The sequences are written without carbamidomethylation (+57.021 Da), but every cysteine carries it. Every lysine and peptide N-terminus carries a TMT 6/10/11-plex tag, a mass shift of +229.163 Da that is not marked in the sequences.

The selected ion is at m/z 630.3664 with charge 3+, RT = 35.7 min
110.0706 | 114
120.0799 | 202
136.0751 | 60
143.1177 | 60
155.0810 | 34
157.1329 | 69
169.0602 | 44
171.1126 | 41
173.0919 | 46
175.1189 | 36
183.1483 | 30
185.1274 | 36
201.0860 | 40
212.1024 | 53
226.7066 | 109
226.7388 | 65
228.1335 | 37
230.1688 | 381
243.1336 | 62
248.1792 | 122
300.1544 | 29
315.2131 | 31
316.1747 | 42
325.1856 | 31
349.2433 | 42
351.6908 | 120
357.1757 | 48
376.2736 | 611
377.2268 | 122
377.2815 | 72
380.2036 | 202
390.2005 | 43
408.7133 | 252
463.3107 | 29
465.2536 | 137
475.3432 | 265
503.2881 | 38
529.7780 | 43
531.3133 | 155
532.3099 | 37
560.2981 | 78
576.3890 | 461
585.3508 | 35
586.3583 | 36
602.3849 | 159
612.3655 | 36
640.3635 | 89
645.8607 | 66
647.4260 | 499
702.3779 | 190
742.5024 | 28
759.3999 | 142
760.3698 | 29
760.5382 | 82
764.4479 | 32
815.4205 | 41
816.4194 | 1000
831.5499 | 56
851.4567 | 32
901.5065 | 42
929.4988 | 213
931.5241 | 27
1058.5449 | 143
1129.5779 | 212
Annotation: 143.1177 [internal LG-CO] | 155.0810 [internal AT-H2O] | 157.1329 [internal AI-CO] | 171.1126 [internal LG] | 173.0919 [internal AT] | 185.1274 [internal AI] | 201.0860 [internal EA] | 228.1335 [internal GGL] | 230.1688 [tag ion] | 243.1336 [internal LE] | 300.1544 [internal GLE] | 315.2131 [y4-H2O^2] | 357.1757 [internal GGLE] | 376.2736 [y1] | 377.2815 [y1 13C] | 390.2005 [b1] | 475.3432 [y2] | 503.2881 [b2] | 532.3099 [a3] | 560.2981 [b3] | 576.3890 [y3] | 585.3508 [y10-H2O^2] | 647.4260 [y4] | 702.3779 [b5] | 742.5024 [y5-H2O] | 759.3999 [b6] | 816.4194 [b7] | 831.5499 [y6] | 901.5065 [a8] | 929.4988 [b8] | 1058.5449 [b9] | 1129.5779 [b10]
Peptide: CLGAAGGLEAIATVK (firm, 99%)
Chemical formula: C77[13C]8H147N19[15N]2O24S
Error: -4.4 ppm
Cleavages seen: 13 of 14
Measured neutral mass: 1888.077 Da
Termini: one end was not made by the enzyme
Residues whose order the peaks leave open: none

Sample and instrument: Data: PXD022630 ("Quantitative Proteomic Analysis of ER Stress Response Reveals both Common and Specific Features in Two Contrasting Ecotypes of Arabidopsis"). Organism of origin: Arabidopsis thaliana. Sample conditions: material: whole seedlings. Digest: trypsin. For these measurements the instrument was Q Exactive and fragmentation was done by HCD.